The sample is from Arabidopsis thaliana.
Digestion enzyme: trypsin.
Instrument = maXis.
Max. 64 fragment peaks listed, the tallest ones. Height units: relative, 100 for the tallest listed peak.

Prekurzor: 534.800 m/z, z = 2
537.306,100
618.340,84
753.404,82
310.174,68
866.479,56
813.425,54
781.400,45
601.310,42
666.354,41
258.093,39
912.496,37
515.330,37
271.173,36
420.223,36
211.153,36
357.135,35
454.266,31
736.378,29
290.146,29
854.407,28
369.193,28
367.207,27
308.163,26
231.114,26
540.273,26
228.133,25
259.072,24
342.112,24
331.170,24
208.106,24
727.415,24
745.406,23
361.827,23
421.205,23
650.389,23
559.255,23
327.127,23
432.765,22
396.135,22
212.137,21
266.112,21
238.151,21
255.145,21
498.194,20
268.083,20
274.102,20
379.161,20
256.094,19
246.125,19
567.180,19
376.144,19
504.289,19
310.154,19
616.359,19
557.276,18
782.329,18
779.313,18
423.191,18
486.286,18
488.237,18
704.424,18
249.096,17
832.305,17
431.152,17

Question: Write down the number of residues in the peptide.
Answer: Peptide length = 8 residues.

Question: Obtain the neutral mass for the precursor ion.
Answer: 1067.585 Da, i.e. (m/z − 1.00728) × 2.

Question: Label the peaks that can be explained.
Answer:
666.35,y(5)
813.43,y(6) +F
912.50,y(7) +V
504.29,b(4)
618.34,b(5) +N
781.40,b(6) +Y
271.17,y(2)-NH3
486.29,b(4)-H2O
601.31,b(5)-NH3
753.40,a(6)
379.16,internal-TNY

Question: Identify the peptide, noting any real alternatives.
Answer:
#1 RVFTNYIR (confidence 0.99)

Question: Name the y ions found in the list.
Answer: y5, y6 and y7.